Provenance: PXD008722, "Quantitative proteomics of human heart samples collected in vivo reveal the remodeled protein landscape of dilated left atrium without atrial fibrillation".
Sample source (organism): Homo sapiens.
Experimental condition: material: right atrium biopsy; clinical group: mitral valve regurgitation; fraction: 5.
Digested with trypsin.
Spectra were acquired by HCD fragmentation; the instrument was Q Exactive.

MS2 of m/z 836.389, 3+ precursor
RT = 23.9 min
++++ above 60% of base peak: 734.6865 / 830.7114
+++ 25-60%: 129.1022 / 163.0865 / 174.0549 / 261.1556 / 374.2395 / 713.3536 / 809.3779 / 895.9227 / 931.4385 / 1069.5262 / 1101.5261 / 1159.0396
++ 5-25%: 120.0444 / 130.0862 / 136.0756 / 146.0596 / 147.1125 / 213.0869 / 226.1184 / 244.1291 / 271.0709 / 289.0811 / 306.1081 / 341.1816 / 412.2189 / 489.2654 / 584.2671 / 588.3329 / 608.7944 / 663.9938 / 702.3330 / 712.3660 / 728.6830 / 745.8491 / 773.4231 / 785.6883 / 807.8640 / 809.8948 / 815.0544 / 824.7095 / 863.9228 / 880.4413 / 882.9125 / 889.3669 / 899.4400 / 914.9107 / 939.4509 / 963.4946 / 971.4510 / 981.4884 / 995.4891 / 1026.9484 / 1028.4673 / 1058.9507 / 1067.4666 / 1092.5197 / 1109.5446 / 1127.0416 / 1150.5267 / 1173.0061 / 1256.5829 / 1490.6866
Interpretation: W[+3.9949]DPDKAGDKPHM[+15.9949]QTYEVDLNK (fairly high)
PTMs: oxidation to kynurenine on W1 and oxidation on M12
Elemental formula: C108H163N29O38S
Theoretical neutral mass: 2506.1435 Da
Share of listed intensity explained: 69%
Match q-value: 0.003
Protein: Succinate dehydrogenase [ubiquinone] iron-sulfur subunit, mitochondrial (SDHB, P21912)
Residues: 47-67
Organism: Homo sapiens
Precursor neutral mass: 2506.145 Da
Identified fragments:
147.11 → y1+
261.16 → y2+
374.24 → y3+
489.27 → y4+
588.33 → y5+
880.44 → y7+
981.49 → y8+
1109.54 → y9+
1256.58 → y10+
1490.69 → y12+
745.85 → y12++
809.89 → y13++
895.92 → y15++
931.44 → y16++
995.49 → y17++
702.33 → y18+++
1101.53 → y19++
734.69 → y19+++
1159.04 → y20++
306.11 → b2+
889.37 → b8+
1067.47 → b18++
129.10 → y1-H2O+
130.09 → y1-NH3+
244.13 → y2-NH3+
1092.52 → y9-NH3+
863.92 → y15-CH4SO++
899.44 → y16-CH4SO++
1069.53 → y19-CH4SO++
1127.04 → y20-CH4SO++
1150.53 → y20-NH3++
1058.95 → b18-NH3++
163.09 → a1+
815.05 → precursor-CH4SO+++
830.71 → precursor-NH3+++
213.09 → DP internal
341.18 → PDK internal
412.22 → PDKA internal
584.27 → PDKAGD internal
136.08 → Y immonium